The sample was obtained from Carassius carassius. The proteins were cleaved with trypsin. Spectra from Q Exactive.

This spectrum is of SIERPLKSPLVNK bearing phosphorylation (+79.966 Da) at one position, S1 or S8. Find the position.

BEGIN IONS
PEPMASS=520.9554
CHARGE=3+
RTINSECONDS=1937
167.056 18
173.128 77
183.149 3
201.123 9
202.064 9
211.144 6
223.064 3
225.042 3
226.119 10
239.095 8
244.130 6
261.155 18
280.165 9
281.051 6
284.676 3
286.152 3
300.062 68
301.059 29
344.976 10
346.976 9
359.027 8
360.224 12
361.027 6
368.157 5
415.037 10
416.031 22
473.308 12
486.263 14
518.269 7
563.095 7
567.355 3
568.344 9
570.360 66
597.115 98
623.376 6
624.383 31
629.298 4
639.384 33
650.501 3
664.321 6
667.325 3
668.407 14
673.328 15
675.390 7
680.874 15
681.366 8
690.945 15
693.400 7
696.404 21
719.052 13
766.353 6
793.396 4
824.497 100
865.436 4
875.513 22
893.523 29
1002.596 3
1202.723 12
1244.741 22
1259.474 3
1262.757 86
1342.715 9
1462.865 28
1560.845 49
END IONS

The modification is placed on S8, which gives SIERPLKS[Phospho]PLVNK. y11^2 at 680.874, b6 at 696.404 and b7 at 824.497 can be matched with the modification on S8, but not with it on S1.

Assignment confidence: 99%
Assignments: 261.155 [y2], 360.224 [y3], 473.308 [y4], 570.360 [y5], 680.874 [y11^2], 201.123 [b2], 486.263 [b4], 696.404 [b6], 824.497 [b7], 244.130 [y2-17], 639.384 [y6-98], 567.355 [y10-98^2], 1262.757 [y11-98], 1342.715 [y11-18], 893.523 [b8-98], 1202.723 [b11-98], 173.128 [a2], 668.407 [a6], 1560.845 [parent], 183.149 [int. PL-28], 211.144 [int. PL], 286.152 [int. ER]